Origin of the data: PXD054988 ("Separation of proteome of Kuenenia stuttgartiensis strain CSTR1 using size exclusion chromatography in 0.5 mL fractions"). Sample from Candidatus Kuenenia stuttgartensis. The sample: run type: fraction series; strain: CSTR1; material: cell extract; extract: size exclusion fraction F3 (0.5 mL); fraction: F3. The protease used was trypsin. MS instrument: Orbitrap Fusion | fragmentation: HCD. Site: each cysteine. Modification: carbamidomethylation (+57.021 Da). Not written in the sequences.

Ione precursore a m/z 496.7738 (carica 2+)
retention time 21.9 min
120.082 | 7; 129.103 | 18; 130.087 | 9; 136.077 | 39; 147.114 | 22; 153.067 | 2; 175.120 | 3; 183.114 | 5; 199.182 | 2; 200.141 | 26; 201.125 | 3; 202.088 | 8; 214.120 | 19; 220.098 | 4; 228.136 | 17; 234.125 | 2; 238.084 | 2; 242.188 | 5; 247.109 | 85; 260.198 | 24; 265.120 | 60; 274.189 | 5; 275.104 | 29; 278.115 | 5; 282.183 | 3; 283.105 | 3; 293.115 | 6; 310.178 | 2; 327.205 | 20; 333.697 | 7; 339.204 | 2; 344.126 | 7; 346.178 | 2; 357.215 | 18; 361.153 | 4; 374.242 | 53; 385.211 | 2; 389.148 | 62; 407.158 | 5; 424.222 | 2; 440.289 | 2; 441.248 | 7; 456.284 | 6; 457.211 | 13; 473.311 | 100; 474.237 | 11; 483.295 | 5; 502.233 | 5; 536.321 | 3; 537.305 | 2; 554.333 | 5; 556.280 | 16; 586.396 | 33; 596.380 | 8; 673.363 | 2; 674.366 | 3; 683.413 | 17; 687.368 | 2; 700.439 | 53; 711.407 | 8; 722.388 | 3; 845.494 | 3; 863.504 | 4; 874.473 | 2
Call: EYNIVNLK - near certain, 99%
Formula: C45H73N11O14
Monoisotopic mass: 991.5338 Da
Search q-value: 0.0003
Protein: Large ribosomal subunit protein uL15 (rplO, Q1Q158)
Measured neutral mass: 991.533 Da
Residues the ladder does not order: none
Matched peaks: 147.114 y1 +K; 260.198 y2 +L; 374.242 y3 +N; 473.311 y4 +V; 586.396 y5 +I; 700.439 y6 +N; 863.504 y7 +Y; 293.115 b2 +EY; 407.158 b3 +N; 129.103 y1-H2O; 130.087 y1-NH3; 242.188 y2-H2O; 357.215 y3-NH3; 456.284 y4-NH3; 683.413 y6-NH3; 275.104 b2-H2O; 389.148 b3-H2O; 502.233 b4-H2O; 265.120 a2; 200.141 int NI-CO; 214.120 int VN; 228.136 int NI; 278.115 int YN; 327.205 int NIV; 440.289 int IVNL; 441.248 int NIVN; 136.077 imm. Y